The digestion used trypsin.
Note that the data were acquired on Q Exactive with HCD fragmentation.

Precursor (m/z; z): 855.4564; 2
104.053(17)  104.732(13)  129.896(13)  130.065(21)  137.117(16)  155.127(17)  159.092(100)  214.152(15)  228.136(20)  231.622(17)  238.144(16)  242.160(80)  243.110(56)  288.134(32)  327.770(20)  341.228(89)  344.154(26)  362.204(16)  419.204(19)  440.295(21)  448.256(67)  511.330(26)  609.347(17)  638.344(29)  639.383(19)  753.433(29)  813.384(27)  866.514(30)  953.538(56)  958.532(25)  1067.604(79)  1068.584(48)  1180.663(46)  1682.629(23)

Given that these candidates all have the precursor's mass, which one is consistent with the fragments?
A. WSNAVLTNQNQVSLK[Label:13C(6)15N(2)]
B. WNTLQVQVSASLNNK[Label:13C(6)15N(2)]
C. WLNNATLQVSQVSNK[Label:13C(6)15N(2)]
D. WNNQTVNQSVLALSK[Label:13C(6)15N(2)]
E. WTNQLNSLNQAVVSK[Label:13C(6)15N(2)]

The answer is E. Ion types: b and y; matched: 1 for A, 2 for B, 1 for C, 2 for D and 12 for E.

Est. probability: 99%
Annotated peaks: 159.09: immonium W, 341.23: y3, 242.16: y2, 1067.60: y10, 953.54: y9, 243.11: NQ internal, 1180.66: y11, 288.13: b2, 866.51: y8, 753.43: y7, 511.33: y5, 344.15: TNQ internal, 440.30: y4, 228.14: LN internal, 639.38: y6, 155.13: y1, 137.12: y1-H2O